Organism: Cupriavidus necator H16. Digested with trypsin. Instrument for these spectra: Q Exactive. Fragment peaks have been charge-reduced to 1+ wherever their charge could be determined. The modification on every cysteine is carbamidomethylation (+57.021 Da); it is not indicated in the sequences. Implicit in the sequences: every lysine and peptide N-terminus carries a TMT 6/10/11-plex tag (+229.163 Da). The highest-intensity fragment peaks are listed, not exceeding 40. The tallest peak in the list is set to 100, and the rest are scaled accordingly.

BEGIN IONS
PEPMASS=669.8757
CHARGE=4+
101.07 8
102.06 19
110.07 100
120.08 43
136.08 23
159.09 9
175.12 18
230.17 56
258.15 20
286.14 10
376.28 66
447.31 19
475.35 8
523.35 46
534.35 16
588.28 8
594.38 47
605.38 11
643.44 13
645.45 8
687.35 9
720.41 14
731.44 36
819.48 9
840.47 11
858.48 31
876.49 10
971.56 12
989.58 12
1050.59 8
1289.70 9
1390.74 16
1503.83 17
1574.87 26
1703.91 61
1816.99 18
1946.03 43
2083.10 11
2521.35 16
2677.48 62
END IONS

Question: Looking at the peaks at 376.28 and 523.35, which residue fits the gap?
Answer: The match is phenylalanine (F): gap 147.07, residue mass 147.07.

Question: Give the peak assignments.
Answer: 376.28 [y1 +K]; 523.35 [y2 +F]; 594.38 [y3 +A]; 731.44 [y4 +H]; 1289.70 [b7]; 1390.74 [b8 +T]; 1503.83 [b9 +L]; 1574.87 [b10 +A]; 1703.91 [b11 +E]; 1816.99 [b12 +L]; 1946.03 [b13 +E]; 2083.10 [b14 +H]; 102.06 [imm(E)]; 110.07 [imm(H)]; 120.08 [imm(F)]; 230.17 [cleaved tag]

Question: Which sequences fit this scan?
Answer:
* NIECGKETLAELEHAFK (probable, 90%)

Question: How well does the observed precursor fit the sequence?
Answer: The mass error is +6.6 ppm, as the calculated m/z is 669.8713.

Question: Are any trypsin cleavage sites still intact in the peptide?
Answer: Uncut after K6; total 1.

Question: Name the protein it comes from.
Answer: Small ribosomal subunit protein bS6 (rpsF, Q0K9E5), residues 63 to 79.

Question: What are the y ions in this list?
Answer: y1, y2, y3 and y4.